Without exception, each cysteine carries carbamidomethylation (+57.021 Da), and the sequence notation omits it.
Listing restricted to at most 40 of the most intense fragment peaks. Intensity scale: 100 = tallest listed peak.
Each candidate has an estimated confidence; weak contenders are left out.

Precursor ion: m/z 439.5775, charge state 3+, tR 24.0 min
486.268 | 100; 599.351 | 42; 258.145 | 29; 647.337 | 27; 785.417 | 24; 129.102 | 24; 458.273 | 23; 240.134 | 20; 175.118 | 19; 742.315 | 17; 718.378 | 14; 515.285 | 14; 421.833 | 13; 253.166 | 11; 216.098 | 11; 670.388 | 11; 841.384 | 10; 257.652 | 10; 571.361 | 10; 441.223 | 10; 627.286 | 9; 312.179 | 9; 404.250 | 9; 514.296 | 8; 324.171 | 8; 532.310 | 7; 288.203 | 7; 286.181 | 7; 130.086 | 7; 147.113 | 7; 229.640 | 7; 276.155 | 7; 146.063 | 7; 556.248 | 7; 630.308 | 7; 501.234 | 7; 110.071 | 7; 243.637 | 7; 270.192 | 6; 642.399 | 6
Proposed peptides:
1) LRSELADQKEK, probability 99%
Chemical formula: C55H97N17O20
Calculated mass: 1315.7096 Da
Precursor error: +0.8 ppm
Intensity explained: 72%
Cleavages seen: 8 of 10
Neutral mass: 1315.711 Da
Annotation: 129.102 y1-H2O; 130.086 y1-NH3; 147.113 y1; 243.637 b4 2+; 253.166 b2-NH3; 257.652 y4-H2O 2+; 258.145 y2-H2O; 270.192 b2; 276.155 y2; 324.171 y5 2+; 404.250 y3; 458.273 a4; 486.268 b4; 501.234 int(DQKE); 514.296 y4-H2O; 515.285 y4-NH3; 532.310 y4; 571.361 a5; 599.351 b5; 630.308 y5-NH3; 647.337 y5; 670.388 b6; 718.378 y6; 785.417 b7
Probably mixed in: MSQQVDADEHR, 3+, precursor 439.20. Ions: 175.118 y1; 312.179 y2; 441.223 y3; 556.248 y4; 627.286 y5; 742.315 y6; 841.384 y7

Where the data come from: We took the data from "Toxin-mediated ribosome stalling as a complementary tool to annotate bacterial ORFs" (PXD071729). The sample was sourced from Mycobacterium tuberculosis H37Rv. Proteins were subjected to digestion with trypsin. Instrument of acquisition: Orbitrap Eclipse.